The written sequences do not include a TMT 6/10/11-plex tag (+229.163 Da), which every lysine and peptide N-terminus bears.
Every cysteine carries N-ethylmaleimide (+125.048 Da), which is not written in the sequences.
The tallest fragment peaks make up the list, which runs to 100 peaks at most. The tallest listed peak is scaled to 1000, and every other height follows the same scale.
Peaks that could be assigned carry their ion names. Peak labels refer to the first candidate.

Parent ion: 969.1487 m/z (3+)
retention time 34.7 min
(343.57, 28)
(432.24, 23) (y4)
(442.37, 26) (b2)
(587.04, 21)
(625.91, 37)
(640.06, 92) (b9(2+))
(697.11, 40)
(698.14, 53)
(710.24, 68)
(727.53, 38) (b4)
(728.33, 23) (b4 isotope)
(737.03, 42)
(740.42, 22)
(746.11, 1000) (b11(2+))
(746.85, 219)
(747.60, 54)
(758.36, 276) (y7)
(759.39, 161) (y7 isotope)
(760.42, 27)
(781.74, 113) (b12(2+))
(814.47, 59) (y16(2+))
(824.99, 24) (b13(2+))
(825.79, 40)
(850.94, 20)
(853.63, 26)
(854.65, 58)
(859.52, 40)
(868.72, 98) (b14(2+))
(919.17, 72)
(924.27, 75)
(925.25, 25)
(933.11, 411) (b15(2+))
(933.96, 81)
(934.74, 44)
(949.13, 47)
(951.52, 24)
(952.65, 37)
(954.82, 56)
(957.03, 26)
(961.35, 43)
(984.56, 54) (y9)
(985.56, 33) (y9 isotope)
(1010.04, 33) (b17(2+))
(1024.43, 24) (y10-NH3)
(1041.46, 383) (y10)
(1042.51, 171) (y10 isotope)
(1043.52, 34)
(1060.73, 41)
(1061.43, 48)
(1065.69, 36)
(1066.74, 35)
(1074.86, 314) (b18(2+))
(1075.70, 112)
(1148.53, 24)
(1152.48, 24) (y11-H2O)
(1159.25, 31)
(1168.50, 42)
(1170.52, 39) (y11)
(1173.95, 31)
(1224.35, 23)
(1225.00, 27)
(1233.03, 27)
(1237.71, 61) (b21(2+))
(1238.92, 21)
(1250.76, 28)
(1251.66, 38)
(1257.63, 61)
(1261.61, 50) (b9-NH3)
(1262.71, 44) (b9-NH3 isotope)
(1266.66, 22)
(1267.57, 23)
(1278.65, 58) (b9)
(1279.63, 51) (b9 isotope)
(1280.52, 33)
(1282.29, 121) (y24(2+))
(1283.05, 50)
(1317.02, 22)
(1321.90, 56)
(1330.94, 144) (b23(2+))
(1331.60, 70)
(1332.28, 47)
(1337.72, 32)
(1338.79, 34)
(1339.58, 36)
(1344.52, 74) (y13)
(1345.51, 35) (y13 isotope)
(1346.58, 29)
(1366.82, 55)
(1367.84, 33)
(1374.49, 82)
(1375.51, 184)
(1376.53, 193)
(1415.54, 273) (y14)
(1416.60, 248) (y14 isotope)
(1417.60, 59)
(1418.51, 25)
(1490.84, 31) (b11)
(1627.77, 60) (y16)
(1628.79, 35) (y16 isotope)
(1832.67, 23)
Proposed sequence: IVERPYSGFPDASSEGPEPTQGEAR (confidence 0.99)
PTMs: only the fixed ones | Molecular formula: C123[13C]4H194N33[15N]O44 | Mass error: +5.2 ppm | Explained intensity: 60% | Cleavages seen: 14 of 24 | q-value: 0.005 | From protein: Caveolae-associated protein 1 (Cavin1, O54724) | Position in protein: 8-32 | Peptide ends: one end was not made by the enzyme

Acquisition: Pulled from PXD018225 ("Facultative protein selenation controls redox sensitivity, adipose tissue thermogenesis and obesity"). organism=Mus musculus. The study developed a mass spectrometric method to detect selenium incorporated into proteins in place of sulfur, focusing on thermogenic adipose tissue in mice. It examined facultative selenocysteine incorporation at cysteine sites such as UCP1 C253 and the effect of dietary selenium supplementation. Digestion enzyme: trypsin. Instrument used: LTQ Orbitrap Velos. Fragmentation used: CID. Low-resolution MS/MS; allow 0.5 m/z on fragment masses.